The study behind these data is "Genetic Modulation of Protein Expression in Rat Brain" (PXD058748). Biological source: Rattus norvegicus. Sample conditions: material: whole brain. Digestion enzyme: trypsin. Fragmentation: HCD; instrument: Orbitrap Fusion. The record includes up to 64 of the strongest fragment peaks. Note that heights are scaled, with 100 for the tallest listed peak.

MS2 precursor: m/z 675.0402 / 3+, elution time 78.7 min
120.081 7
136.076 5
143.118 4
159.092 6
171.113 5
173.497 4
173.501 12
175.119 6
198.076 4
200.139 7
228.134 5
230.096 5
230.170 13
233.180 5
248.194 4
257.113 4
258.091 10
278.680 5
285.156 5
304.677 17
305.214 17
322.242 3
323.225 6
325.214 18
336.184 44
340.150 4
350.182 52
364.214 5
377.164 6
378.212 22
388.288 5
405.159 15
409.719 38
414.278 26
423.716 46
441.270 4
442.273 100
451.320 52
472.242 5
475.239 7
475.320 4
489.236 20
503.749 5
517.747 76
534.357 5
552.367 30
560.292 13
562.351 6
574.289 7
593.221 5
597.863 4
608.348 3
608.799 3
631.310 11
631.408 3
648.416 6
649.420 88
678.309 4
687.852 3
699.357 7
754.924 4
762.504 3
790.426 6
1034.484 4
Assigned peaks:
  451.32 y1+
  552.37 y2+
  649.42 y3+
  325.21 y3++
  762.50 y4+
  442.27 b1+
  699.36 b3+
  350.18 b3++
  423.72 b4++
  489.24 b5++
  1034.48 b6+
  517.75 b6++
  574.29 b7++
  631.31 b8++
  687.85 b9++
  534.36 y2-H2O+
  631.41 y3-H2O+
  414.28 a1+
  143.12 int GI-CO
  171.11 int GI
  200.14 int IN-CO
  228.13 int IN
  230.10 int PC(+57.02)-CO
  258.09 int PC(+57.02)
  285.16 int GIN
  405.16 int PC(+57.02)F
  593.22 int PC(+57.02)FMG
  120.08 imm(F)
  305.21 intact tag
Proposed sequence: (+304.21)-HPC(+57.02)FMGINIPTK(+304.21), probability 0.99
Mods: a TMTpro tag on the N-terminus, carbamidomethylation on C3 and a TMTpro tag on K12
Chemical formula: C79[13C]14H149N19[15N]4O22S2
Intensity explained: 68%
Backbone bonds with an ion: 10 of 11
Organism: Rattus norvegicus
Measured neutral mass: 2022.099 Da
Residues whose order the peaks leave open: P2-C3